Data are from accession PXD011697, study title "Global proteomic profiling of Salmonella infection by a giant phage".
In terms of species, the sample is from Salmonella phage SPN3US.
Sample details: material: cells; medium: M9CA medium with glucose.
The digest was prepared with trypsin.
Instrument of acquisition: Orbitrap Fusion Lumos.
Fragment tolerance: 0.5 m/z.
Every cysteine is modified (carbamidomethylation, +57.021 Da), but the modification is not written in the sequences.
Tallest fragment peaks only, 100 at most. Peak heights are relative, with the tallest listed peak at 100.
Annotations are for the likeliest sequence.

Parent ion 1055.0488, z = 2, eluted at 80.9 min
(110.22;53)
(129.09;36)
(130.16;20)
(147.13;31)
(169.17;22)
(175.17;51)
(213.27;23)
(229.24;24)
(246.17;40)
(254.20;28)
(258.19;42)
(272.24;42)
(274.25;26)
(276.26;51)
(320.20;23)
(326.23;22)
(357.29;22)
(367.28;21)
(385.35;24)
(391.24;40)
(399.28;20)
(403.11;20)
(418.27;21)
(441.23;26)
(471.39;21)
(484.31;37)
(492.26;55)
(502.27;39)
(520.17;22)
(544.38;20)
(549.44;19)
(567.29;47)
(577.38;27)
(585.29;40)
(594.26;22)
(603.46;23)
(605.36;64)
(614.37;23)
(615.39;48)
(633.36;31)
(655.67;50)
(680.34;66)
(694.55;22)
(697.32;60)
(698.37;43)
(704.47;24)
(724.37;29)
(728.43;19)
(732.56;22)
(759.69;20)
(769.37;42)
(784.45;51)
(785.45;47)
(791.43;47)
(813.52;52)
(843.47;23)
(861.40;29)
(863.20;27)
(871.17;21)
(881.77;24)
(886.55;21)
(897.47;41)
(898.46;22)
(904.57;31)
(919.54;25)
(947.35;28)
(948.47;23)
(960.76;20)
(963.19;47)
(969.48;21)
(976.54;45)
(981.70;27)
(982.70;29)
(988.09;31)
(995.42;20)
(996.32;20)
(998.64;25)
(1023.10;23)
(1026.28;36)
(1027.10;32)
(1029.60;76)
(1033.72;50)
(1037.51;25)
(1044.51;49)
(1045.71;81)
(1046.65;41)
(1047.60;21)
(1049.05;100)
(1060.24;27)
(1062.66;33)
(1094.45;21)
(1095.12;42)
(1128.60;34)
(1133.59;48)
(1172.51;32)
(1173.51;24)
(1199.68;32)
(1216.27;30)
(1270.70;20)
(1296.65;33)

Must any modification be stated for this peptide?
None.

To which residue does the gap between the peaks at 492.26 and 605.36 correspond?
The interval measures 113.10 and matches leucine or isoleucine (L/I), residue mass 113.08.

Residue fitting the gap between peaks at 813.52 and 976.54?
Difference 163.02, in line with tyrosine (Y) (residue mass 163.06).

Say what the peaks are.
147.13 y1
276.26 y2
391.24 y3
492.26 y4
605.36 y5
704.47 y6
791.43 y7
904.57 y8
1062.66 y10
1133.59 y11
1296.65 y12
863.20 y15^2
919.54 y16^2
963.19 y17^2
998.64 y18^2
272.24 b3
385.35 b4
813.52 b7
976.54 b8
603.46 b11^2
886.55 y8-H2O
254.20 b3-H2O
367.28 b4-H2O
1029.60 b9-H2O
357.29 a4
110.22 imm. H

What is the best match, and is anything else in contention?
IASIYQHYASAISVLTDEK [99%]

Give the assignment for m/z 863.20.
For m/z 863.20, the assignment is y15^2: the last 15 residues (YQHYASAISVLTDEK), charge 2+.

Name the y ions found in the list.
y1, y2, y3, y4, y5, y6, y7, y8, y10, y11, y12, y15, y16, y17 and y18.

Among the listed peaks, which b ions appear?
b3, b4, b7, b8 and b11.